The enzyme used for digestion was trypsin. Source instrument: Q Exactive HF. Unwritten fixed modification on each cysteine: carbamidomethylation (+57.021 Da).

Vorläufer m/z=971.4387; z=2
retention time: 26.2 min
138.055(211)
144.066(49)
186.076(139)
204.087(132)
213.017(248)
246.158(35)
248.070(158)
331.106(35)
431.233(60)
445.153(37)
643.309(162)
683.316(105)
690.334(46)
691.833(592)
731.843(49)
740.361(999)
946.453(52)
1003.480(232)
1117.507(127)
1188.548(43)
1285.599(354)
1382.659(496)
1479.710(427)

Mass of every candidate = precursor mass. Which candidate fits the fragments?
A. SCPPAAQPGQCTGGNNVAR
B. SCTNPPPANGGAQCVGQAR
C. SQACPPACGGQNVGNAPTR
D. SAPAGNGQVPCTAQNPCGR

It's B: SCTNPPPANGGAQCVGQAR. Matching the b and y ions to the spectrum gives 2 for A, 14 for B, 0 for C and 1 for D.

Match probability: 0.99
Marked peaks:
y2 246.158
b2 248.070
b3-H2O 331.106
y4 431.233
b4-H2O 445.153
y13^2 643.309
y14-NH3^2 683.316
y6 690.334
y14^2 691.833
y15-NH3^2 731.843
y15^2 740.361
y9 946.453
y10 1003.480
y11 1117.507
y12 1188.548
y13 1285.599
y14 1382.659
y15 1479.710